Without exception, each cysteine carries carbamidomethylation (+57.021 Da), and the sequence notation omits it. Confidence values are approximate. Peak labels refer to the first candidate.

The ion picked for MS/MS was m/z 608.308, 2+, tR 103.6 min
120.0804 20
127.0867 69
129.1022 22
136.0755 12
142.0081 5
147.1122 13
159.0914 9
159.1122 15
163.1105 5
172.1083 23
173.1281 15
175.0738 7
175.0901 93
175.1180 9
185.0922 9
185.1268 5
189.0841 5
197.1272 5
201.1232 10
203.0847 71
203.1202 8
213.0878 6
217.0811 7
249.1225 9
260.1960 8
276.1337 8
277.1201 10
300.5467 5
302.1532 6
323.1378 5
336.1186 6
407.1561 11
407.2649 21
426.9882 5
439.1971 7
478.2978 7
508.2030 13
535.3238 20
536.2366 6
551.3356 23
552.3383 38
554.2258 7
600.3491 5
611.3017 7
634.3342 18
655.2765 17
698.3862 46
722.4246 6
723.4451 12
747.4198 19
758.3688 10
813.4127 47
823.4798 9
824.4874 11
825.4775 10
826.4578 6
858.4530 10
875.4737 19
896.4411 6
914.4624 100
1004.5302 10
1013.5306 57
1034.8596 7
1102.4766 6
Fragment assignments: 147.1122 y1; 260.1960 y2; 407.2649 y3; 478.2978 y4; 535.3238 y5; 698.3862 y6; 813.4127 y7; 914.4624 y8; 1013.5306 y9; 203.0847 b2; 302.1532 b3; 129.1022 y1-H2O; 175.0901 a2; 173.1281 int VT-CO; 201.1232 int VT; 217.0811 int TD; 276.1337 int GAF; 336.1186 int DYG; 407.1561 int DYGA; 439.1971 int YGAF; 120.0804 imm F; 136.0755 imm Y
Top hit: AMVTDYGAFIK, firm, 99%
PTMs: none | Chemical formula: C56H86N12O16S | Theoretical neutral mass: 1214.6005 Da | Share of listed intensity explained: 55% | Source protein: Zinc finger CCHC domain-containing protein 17 (ZCCHC17, Q9NP64) | Location: 24-34 | Species: Homo sapiens

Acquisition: The sample is from Homo sapiens. Conditions of this sample: strain: HEK293T; material: cells; genotype: 3x-FLAG empty vector; treatment: anti-FLAG pull-down; extract: anti-FLAG immunoprecipitation. Protein digestion was performed with trypsin. The measurements used Orbitrap Fusion as the mass spectrometer and HCD for fragmentation.